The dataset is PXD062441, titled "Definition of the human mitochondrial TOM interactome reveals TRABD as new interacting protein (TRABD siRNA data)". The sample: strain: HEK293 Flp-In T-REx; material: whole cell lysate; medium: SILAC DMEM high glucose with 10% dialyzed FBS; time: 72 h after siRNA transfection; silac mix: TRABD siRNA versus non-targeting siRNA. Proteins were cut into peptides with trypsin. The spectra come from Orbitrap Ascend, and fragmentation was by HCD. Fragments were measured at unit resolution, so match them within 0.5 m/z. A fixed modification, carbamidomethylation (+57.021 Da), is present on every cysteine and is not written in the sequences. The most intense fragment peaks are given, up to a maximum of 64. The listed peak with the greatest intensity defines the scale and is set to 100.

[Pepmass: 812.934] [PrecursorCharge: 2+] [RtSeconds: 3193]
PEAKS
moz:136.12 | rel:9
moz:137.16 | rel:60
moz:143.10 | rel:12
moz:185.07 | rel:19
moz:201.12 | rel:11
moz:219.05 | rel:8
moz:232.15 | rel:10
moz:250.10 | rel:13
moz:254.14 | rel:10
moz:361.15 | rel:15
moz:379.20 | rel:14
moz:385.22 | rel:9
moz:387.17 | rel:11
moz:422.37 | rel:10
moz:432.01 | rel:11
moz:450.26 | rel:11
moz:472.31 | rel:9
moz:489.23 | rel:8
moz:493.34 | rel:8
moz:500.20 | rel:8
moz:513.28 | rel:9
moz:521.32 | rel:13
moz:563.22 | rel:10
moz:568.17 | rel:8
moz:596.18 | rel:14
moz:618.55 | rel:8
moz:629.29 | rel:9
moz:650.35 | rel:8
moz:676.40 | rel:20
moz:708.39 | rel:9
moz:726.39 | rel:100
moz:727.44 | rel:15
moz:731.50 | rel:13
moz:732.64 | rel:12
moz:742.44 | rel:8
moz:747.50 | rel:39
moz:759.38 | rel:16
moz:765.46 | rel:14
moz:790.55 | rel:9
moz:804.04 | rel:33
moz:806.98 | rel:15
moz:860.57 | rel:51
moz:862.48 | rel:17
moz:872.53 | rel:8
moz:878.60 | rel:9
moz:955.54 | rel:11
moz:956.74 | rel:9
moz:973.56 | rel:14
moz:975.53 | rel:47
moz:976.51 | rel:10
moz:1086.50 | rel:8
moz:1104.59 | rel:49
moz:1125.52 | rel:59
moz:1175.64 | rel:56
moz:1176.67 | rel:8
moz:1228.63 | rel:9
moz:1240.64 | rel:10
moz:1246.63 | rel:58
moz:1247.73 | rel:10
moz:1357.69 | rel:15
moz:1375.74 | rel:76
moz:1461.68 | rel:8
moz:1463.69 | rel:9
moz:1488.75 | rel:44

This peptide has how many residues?
Its length is 14 residues.

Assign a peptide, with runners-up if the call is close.
K[Label:13C(6)15N(2)]LEAAEDIAYQLSR[Label:13C(6)15N(4)]
Estimated confidence: 99%

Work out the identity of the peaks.
185.07 [y1] | 385.22 [y3] | 513.28 [y4] | 676.40 [y5] | 747.50 [y6] | 860.57 [y7] | 975.53 [y8] | 1104.59 [y9] | 1175.64 [y10] | 1246.63 [y11] | 1375.74 [y12] | 1488.75 [y13] | 250.10 [b2] | 379.20 [b3] | 450.26 [b4] | 521.32 [b5] | 650.35 [b6] | 765.46 [b7] | 878.60 [b8] | 1240.64 [b11] | 254.14 [y2-H2O] | 1086.50 [y9-H2O] | 1228.63 [y11-H2O] | 1357.69 [y12-H2O] | 232.15 [b2-H2O] | 493.34 [a5] | 804.04 [precursor-H2O++] | 136.12 [Y immonium] | 976.51 [y8 13C] | 1176.67 [y10 13C] | 1247.73 [y11 13C]

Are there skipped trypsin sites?
It has none.